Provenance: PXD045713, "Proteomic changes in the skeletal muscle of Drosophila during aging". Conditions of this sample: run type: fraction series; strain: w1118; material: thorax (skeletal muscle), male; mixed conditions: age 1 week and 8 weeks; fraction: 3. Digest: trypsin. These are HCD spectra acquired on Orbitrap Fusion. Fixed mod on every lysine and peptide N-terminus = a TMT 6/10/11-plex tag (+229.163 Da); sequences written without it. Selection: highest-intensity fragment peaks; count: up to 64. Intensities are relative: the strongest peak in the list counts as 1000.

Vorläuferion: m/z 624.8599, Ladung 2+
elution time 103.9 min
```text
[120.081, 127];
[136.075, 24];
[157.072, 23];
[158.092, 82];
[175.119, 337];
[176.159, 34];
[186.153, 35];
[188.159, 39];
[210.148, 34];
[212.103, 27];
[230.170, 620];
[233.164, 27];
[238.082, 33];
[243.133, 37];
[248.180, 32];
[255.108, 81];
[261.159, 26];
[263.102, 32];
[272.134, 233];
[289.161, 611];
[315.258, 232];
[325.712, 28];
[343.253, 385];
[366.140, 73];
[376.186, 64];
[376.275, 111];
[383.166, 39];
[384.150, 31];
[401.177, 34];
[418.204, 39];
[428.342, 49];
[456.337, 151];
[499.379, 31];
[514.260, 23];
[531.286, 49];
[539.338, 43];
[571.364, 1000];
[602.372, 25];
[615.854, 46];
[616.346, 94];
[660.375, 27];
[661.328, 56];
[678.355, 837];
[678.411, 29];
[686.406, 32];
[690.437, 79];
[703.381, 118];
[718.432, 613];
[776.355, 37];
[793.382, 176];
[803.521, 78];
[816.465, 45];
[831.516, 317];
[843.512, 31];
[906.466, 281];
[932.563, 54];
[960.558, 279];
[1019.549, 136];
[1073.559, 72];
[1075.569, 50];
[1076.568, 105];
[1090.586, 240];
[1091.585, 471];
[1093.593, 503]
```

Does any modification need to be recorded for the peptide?
No modification to report.

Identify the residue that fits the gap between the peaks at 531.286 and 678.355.
The step is 147.069; phenylalanine (F) has residue mass 147.068 and matches it.

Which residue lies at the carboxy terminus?
Arginine, i.e. R.

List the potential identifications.
LIDFLENR
Reliability: 99%
Alternative assignments: none

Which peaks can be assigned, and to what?
b3 571.364
y5 678.355
intact tag 230.170
b4 718.432
y2 289.161
b1 343.253
y1 175.119
b5 831.516
y7 906.466
b6 960.558
y2-NH3 272.134
a1 315.258
y6 793.382
b2 456.337
imm. F 120.081
p-NH3^2 616.346
y1-NH3 158.092
a4 690.437
a5 803.521
int(IDF) 376.186
y5-NH3 661.328
a6 932.563
a2 428.342
y4 531.286
p-H2O^2 615.854
y3 418.204
y6-NH3 776.355
int(LE) 243.133
y3-NH3 401.177
int(DF) 263.102
int(FL-CO) 233.164
int(FL) 261.159
y4-NH3 514.260

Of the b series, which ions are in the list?
b1, b2, b3, b4, b5 and b6.